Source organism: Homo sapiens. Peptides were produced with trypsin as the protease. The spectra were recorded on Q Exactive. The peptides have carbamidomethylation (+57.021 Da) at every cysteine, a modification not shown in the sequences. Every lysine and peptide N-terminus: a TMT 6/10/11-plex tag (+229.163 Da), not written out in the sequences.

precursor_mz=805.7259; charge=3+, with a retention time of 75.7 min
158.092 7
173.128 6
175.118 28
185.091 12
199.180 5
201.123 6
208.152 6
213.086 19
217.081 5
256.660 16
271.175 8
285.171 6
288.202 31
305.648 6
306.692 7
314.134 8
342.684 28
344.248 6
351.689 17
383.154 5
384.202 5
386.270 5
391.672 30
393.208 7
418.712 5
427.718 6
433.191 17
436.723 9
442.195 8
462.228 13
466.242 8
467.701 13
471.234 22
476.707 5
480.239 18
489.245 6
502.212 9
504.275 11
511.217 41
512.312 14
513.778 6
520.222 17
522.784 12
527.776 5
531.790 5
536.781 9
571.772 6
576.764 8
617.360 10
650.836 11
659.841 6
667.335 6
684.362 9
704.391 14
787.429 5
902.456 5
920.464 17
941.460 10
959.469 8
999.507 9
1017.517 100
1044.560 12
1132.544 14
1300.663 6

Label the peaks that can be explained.
175.118  y1
288.202  y2
504.275  y4
617.360  y5
704.391  y6
920.464  y8
1017.517  y9
1132.544  y10
386.270  b1
305.648  b3^2+
391.672  b5^2+
442.195  b6^2+
158.092  y1-NH3
271.175  y2-NH3
787.429  y7-H2O
902.456  y8-H2O
999.507  y9-H2O
512.312  b3-H3PO4
256.660  b3-H3PO4^2+
285.171  b4-H3PO4^2+
684.362  b5-H3PO4
342.684  b5-H3PO4^2+
393.208  b6-H3PO4^2+
433.191  b6-H2O^2+
436.723  b7-H3PO4^2+
476.707  b7-H2O^2+
959.469  b8-H3PO4
480.239  b8-H3PO4^2+
520.222  b8-H2O^2+
536.781  b9-H3PO4^2+
576.764  b9-H2O^2+
1300.663  b11-H3PO4
650.836  b11-H3PO4^2+
173.128  internal-SL-CO
185.091  internal-DP-CO
201.123  internal-SL
213.086  internal-DP
217.081  internal-DT
314.134  internal-PDT

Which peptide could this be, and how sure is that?
- RGS[Phospho]GDTSSLIDPDTSLSELR, 99%

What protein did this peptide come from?
Leucine-rich repeat flightless-interacting protein 2 (LRRFIP2, Q9Y608), residues 326 to 345.

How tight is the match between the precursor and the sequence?
Theoretical m/z = 805.7249, thus error = +1.2 ppm.